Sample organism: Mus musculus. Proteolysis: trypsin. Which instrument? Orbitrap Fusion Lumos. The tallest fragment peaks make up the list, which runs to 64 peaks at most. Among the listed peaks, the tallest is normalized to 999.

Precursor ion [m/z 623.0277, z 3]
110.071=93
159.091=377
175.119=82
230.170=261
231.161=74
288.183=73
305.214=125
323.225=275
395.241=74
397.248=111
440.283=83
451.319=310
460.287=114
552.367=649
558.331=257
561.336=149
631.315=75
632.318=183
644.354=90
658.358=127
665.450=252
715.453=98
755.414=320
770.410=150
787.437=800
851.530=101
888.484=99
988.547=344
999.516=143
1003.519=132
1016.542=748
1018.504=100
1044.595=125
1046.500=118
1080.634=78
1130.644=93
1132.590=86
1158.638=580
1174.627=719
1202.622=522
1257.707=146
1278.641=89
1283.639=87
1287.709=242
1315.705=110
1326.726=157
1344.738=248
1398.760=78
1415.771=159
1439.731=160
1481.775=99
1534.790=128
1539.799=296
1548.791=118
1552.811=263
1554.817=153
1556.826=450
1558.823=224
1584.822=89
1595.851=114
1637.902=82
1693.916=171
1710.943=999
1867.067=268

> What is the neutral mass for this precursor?
A neutral mass of 1866.061 Da follows from (m/z − 1.00728) × 3.

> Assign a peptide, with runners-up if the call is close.
1. (+304.21)-RNPDTQWITK(+304.21), 99%

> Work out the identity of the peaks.
451.319 is y1, 552.367 is y2, 665.450 is y3, 851.530 is y4, 1080.634 is y6, 231.161 is b1²⁺, 288.183 is b2²⁺, 787.437 is b4, 888.484 is b5, 1016.542 is b6, 1202.622 is b7, 1315.705 is b8, 658.358 is b8²⁺, 558.331 is b2-NH3, 770.410 is b4-NH3, 999.516 is b6-NH3, 988.547 is a6, 1174.627 is a7, 1287.709 is a8, 1867.067 is p, 159.091 is imm. W, 305.214 is intact tag

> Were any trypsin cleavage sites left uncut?
1, C-terminal to R1.

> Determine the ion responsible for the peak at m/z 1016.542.
The ion b6 accounts for m/z 1016.542: the first 6 residues (RNPDTQ), charge 1+.

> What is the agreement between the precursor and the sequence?
Using the theoretical m/z of 623.0276, one obtains an error of +0.2 ppm.

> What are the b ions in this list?
b1, b2, b4, b5, b6, b7 and b8.